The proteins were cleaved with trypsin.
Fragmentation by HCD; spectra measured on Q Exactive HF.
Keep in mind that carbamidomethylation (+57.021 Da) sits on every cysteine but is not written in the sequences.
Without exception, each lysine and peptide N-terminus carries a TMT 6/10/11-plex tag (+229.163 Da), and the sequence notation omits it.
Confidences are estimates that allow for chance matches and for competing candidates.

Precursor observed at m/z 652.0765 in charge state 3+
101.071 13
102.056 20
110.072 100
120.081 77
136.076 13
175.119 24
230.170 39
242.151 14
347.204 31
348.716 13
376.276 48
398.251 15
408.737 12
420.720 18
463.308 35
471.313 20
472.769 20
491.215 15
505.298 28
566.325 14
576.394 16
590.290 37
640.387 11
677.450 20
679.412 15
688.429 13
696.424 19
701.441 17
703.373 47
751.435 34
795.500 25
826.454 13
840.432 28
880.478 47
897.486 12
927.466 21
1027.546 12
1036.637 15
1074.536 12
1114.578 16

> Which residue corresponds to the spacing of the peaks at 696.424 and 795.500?
With a residue mass of 99.068, valine (V) matches the gap of 99.076.

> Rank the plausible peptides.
{"IQPQVLQIQTLSK": "99%"}

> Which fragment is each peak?
101.071 is immonium Q | 230.170 is whole tag | 376.276 is y1 | 463.308 is y2 | 471.313 is b2 | 576.394 is y3 | 696.424 is b4 | 795.500 is b5 | 1036.637 is b7
Another precursor seems to contribute: GFAFVEFSHLQDATR/3 at m/z 652.01, with 175.119 is y1 | 347.204 is y3 | 505.298 is b3 | 590.290 is y5 | 703.373 is y6 | 751.435 is b5 | 840.432 is y7 | 880.478 is b6 | 927.466 is y8 | 1027.546 is b7 | 1074.536 is y9 | 1114.578 is b8